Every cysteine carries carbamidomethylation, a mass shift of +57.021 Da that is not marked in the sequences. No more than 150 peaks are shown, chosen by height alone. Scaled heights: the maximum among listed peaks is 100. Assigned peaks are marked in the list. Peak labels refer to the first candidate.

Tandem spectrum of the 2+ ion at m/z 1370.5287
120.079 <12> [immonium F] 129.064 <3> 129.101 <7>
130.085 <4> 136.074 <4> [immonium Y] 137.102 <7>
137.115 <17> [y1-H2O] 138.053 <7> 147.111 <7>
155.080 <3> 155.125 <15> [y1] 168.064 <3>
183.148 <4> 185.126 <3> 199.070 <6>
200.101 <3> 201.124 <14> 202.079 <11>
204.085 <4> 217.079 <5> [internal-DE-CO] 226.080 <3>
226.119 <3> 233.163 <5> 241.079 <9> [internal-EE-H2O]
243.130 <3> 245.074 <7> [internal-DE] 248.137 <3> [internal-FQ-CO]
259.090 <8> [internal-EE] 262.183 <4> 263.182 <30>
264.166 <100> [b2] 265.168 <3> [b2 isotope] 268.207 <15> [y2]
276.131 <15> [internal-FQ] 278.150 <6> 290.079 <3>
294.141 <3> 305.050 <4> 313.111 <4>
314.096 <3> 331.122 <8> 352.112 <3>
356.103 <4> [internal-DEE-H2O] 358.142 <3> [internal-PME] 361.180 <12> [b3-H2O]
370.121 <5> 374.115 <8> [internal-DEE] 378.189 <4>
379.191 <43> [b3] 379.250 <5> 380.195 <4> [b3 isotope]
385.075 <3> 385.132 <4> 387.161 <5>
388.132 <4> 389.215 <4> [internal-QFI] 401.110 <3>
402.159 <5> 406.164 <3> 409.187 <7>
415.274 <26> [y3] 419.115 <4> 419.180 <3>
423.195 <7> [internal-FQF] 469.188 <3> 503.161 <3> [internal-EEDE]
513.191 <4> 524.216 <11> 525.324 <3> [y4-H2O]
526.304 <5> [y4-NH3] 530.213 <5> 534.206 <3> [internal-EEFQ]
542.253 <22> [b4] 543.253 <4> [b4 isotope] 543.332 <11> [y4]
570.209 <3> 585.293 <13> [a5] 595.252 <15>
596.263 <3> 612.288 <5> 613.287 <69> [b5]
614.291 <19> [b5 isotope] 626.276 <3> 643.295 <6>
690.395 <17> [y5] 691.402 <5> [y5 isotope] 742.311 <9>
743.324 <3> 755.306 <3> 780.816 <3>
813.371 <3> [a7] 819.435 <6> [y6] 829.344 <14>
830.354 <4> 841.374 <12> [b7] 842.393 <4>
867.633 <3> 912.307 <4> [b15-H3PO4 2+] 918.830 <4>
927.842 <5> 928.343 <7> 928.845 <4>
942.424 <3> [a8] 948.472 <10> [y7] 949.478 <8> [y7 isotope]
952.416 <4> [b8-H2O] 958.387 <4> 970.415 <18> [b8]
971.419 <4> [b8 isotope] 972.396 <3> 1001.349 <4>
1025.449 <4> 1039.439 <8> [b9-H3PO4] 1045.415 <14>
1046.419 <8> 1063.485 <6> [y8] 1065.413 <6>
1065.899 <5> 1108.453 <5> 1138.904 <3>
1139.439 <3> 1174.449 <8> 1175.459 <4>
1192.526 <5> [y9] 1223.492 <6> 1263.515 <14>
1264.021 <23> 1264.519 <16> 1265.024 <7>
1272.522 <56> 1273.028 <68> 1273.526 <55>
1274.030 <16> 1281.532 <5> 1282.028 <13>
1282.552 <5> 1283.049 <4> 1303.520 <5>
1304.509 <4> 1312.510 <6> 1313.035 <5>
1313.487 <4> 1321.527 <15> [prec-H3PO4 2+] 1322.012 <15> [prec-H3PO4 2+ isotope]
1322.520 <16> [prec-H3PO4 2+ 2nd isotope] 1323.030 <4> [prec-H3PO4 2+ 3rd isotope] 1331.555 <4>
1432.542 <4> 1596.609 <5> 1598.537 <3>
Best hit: R[+10.0083]PDYAPMES[+79.9663]S[+79.9663]DEEDEEFQFIK[+8.0142] (confidence 99%)
PTMs: a heavy SILAC label on R1, phosphorylation on S9, phosphorylation on S10 and a heavy SILAC label on K21 | Chemical formula: C99[13C]12H162N20[15N]6O48P2S | Calculated mass: 2739.0455 Da | Mass error: -1.0 ppm | Matched intensity: 46% | Observed mass: 2739.043 Da

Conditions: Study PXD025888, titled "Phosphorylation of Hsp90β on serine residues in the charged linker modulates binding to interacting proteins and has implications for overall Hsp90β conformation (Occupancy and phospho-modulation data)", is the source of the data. Species: Homo sapiens. Acquired on Orbitrap Fusion.